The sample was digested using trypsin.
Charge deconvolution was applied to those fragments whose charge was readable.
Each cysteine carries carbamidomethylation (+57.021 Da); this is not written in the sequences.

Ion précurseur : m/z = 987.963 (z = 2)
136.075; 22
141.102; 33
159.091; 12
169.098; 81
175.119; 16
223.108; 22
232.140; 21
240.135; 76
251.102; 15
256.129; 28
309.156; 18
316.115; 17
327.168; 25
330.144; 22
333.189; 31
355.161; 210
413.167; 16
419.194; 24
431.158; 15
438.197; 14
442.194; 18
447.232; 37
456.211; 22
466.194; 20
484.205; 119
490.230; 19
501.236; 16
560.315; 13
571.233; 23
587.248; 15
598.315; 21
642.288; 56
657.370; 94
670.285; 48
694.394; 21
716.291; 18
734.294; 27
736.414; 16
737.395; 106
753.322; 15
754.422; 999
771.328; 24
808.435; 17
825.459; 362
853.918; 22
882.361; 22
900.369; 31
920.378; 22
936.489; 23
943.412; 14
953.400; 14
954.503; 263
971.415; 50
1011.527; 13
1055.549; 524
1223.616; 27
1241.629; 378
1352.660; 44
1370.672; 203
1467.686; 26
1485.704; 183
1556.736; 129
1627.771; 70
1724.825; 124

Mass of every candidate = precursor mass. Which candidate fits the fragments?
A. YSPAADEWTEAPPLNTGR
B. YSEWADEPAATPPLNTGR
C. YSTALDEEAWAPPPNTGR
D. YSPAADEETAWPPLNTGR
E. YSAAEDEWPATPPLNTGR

YSPAADEWTEAPPLNTGR (A).

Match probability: 0.99
Assignments: 754.422: y7; 1055.549: y10; 1241.629: y11; 825.459: y8; 954.503: y9; 355.161: internal PAAD; 1370.672: y12; 1485.704: y13; 1556.736: y14; 1724.825: y16; 484.205: internal PAADE; 737.395: y7-NH3; 657.370: y6; 169.098: internal PA; 240.135: internal PAA; 1627.771: y15; 670.285: internal PAADEW; 1352.660: y12-H2O; 447.232: y4; 141.102: internal PA-CO; 333.189: y3; 256.129: internal SPA; 1223.616: y11-H2O; 734.294: b7; 1467.686: y13-H2O; 327.168: internal SPAA; 419.194: b4; 936.489: y9-H2O; 853.918: y16-H2O++; 920.378: b8; 136.075: imm Y; 330.144: b3-H2O; 223.108: a2; 232.140: y2; 490.230: b5; 716.291: b7-H2O; 316.115: internal ADE; 808.435: y8-NH3; 175.119: y1; 736.414: y7-H2O; 431.158: internal DEW; 587.248: b6-H2O; 251.102: b2; 560.315: y5; 159.091: imm W